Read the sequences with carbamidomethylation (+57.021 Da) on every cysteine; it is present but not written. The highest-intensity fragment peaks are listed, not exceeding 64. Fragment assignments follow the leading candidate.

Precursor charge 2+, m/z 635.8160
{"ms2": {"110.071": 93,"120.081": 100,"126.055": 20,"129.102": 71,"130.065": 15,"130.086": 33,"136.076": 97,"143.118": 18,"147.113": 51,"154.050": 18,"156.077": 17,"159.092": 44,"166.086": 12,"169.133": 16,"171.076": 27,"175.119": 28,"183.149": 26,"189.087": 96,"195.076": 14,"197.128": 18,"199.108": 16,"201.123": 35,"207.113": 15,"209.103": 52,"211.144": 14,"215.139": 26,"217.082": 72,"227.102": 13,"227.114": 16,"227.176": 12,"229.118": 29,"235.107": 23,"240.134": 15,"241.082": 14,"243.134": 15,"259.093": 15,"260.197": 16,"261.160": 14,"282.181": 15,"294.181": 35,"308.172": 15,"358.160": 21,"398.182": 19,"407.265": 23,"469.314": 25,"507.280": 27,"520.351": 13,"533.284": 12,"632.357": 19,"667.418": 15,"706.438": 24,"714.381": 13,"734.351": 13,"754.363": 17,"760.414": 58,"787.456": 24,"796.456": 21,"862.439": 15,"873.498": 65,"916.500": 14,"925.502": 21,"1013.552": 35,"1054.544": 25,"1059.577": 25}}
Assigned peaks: 120.081 is F immonium; 129.102 is y1-H2O; 130.086 is y1-NH3; 147.113 is y1; 189.087 is a2; 217.082 is b2; 294.181 is y2; 407.265 is y3; 520.351 is y4; 667.418 is y5; 796.456 is y6; 925.502 is y7; 1054.544 is y8
Matches:
1. SEEEEFLLFK, firm
Precursor error: +3.6 ppm | Explained intensity: 31% | Backbone bonds with an ion: 8 of 9 | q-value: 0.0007 | Organism: Bos taurus | Cleavage: one end was not made by the enzyme

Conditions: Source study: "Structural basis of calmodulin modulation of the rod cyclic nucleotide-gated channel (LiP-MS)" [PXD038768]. Sample species: Bos taurus. The sample: material: rod outer segment membranes. Digestion: trypsin. For these measurements the instrument was Orbitrap Exploris 480 and fragmentation was done by HCD.